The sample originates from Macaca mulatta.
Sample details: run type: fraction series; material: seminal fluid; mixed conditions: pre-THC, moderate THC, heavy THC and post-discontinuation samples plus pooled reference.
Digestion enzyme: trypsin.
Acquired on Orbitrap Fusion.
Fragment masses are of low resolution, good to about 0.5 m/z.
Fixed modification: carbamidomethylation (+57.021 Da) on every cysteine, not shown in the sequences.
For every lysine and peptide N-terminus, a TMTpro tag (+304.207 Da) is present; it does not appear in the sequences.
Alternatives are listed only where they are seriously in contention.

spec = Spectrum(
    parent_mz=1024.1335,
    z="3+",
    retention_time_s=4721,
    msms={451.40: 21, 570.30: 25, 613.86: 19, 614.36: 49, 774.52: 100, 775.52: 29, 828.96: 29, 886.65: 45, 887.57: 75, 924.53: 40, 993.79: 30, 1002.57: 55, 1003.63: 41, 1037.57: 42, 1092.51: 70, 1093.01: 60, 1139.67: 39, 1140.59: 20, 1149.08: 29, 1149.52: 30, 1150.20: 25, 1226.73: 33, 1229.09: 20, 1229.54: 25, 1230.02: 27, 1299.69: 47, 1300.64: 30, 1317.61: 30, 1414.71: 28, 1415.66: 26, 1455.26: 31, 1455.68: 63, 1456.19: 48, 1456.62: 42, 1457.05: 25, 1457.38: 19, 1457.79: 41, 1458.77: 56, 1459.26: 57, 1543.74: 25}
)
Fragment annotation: 451.40 y1 | 570.30 y6++ | 613.86 y7++ | 614.36 y2 | 774.52 y3 | 775.52 y3 13C | 828.96 y11++ | 886.65 y12++ | 887.57 y4 | 924.53 b5 | 1002.57 y5 | 1003.63 y5 13C | 1037.57 b6 | 1092.51 b16++ | 1139.67 y6 | 1140.59 y6 13C | 1149.08 b17++ | 1226.73 y7 | 1229.09 b18++ | 1299.69 b8 | 1300.64 b8 13C | 1414.71 b9 | 1415.66 b9 13C | 1543.74 b10
Peptide call: DQCSELFDDEATESHDICYK (0.99)
Elemental formula: C117[13C]14H198N28[15N]4O48S2
Calculated mass: 3069.3829 Da
Cleavages seen: 12 of 19
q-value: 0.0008
Taxon: Macaca mulatta
Residues the ladder does not order: D1-E5, F7-D8, A11-E13